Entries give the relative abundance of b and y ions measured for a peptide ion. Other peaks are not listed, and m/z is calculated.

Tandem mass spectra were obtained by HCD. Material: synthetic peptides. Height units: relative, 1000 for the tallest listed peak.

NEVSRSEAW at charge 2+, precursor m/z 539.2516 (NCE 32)
(205.097; 460) <y1>, (244.093; 370) <b2>, (276.134; 140) <y2>, (343.161; 120) <b3>, (586.294; 40) <b5>, (648.310; 50) <y5>, (735.342; 760) <y6>, (802.369; 350) <b7>
(834.410; 1000) <y7>, (873.406; 350) <b8>, (963.453; 70) <y8>

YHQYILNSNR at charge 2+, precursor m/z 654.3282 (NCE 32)
(175.119; 91) <y1>, (301.130; 989) <b2>, (376.194; 34) <y3>, (429.188; 318) <b3>, (490.237; 102) <y4>, (572.797; 398) <y9++>, (592.251; 34) <b4>, (603.321; 193) <y5>
(705.336; 45) <b5>, (716.405; 193) <y6>, (879.468; 523) <y7>, (1007.527; 1000) <y8>

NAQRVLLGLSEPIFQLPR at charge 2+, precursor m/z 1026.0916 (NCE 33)
(272.172; 333) <y2>, (870.520; 1000) <y7>, (1181.664; 667) <b11>, (1256.700; 667) <y11>

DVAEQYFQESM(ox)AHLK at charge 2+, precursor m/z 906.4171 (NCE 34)
(147.113; 130) <y1>, (215.103; 1000) <b2>, (260.197; 170) <y2>, (286.140; 700) <b3>, (397.256; 350) <y3>, (415.182; 380) <b4>, (468.293; 220) <y4>, (480.234; 20) <y8++>
(543.241; 150) <b5>, (553.769; 40) <y9++>, (615.328; 90) <y5>, (635.300; 30) <y10++>, (699.330; 30) <y11++>, (702.360; 300) <y6>, (706.304; 130) <b6>, (763.851; 20) <y12++>
(799.369; 30) <y13++>, (831.403; 270) <y7>, (853.373; 20) <b7>, (959.461; 230) <y8>, (1106.530; 380) <y9>, (1269.593; 230) <y10>, (1397.652; 40) <y11>, (1526.694; 20) <y12>

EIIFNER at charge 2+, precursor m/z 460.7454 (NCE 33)
(175.119; 410) <y1>, (243.134; 110) <b2>, (304.162; 70) <y2>, (339.682; 20) <y5++>, (418.204; 320) <y3>, (565.273; 1000) <y4>, (678.357; 750) <y5>, (791.441; 20) <y6>

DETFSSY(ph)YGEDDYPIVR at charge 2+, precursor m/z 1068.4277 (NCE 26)
(175.119; 150) <y1>, (245.077; 280) <b2>, (274.187; 90) <y2>, (346.124; 440) <b3>, (484.324; 990) <y4>, (580.225; 90) <b5>, (647.388; 360) <y5>, (762.414; 100) <y6>
(877.441; 290) <y7>, (910.287; 90) <b7>, (1006.484; 220) <y8>, (1063.505; 990) <y9>, (1226.569; 1000) <y10>, (1469.599; 240) <y11>, (1556.630; 370) <y12>, (1643.662; 410) <y13>

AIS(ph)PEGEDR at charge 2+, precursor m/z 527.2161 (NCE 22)
(175.119; 140) <y1>, (185.128; 330) <b2>, (290.146; 60) <y2>, (351.656; 100) <y6++>, (352.127; 670) <b3>, (435.155; 240) <y7++>, (476.210; 150) <y4>, (491.698; 130) <y8++>
(578.222; 70) <b5>, (605.253; 110) <y5>, (702.305; 1000) <y6>, (869.304; 820) <y7>

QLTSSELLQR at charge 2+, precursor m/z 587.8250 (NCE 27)
(175.119; 280) <y1>, (242.150; 270) <b2>, (303.178; 190) <y2>, (343.198; 50) <b3>, (416.262; 290) <y3>, (416.730; 40) <y7++>, (467.254; 130) <y8++>, (529.346; 240) <y4>
(658.388; 320) <y5>, (745.420; 520) <y6>, (832.452; 560) <y7>, (933.500; 1000) <y8>, (1046.584; 60) <y9>